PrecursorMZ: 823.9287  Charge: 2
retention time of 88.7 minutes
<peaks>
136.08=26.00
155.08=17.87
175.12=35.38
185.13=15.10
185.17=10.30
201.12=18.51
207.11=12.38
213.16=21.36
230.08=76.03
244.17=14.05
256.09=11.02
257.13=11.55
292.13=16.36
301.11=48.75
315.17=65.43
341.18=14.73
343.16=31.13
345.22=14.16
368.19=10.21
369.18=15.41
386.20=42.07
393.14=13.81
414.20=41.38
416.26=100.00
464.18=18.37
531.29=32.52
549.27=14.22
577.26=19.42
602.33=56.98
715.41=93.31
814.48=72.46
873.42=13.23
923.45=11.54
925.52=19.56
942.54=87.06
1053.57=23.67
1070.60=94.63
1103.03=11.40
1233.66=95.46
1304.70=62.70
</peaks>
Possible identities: {"GGDIAYQQVLADAGLR": 0.99}
Mods: none
Formula: C71H115N21O24
Calculated monoisotopic mass: 1645.8424 Da
Bond coverage: 12 of 15
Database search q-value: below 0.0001
Residues the ladder does not order: G1-D3, G14-L15
Annotation:
- 136.08: Imm-Y
- 175.12: y1
- 185.13: int. IA
- 185.17: int. VL-CO
- 213.16: int. VL
- 230.08: b3
- 257.13: int. QQ
- 292.13: int. YQ
- 315.17: a4
- 343.16: b4
- 345.22: y3
- 386.20: a5
- 414.20: b5
- 416.26: y4
- 531.29: y5
- 549.27: a6
- 577.26: b6
- 602.33: y6
- 715.41: y7
- 814.48: y8
- 925.52: y9-NH3
- 942.54: y9
- 1053.57: y10-NH3
- 1070.60: y10
- 1233.66: y11
- 1304.70: y12

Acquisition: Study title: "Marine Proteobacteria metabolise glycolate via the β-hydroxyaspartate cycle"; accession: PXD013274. The sample under study is from Paracoccus denitrificans PD1222. The study asks how marine Proteobacteria assimilate glyoxylate derived from glycolate, and proposes the β-hydroxyaspartate cycle. The proteome of Paracoccus denitrificans grown on glycolate was compared with growth on succinate, with four replicate cultures per carbon source. Experimental condition: strain: PD1222; material: cells; time: mid-exponential phase; extract: SDS lysate, tryptic peptides (SP3). Enzymatic digestion was performed using trypsin. Spectrometer: Q Exactive.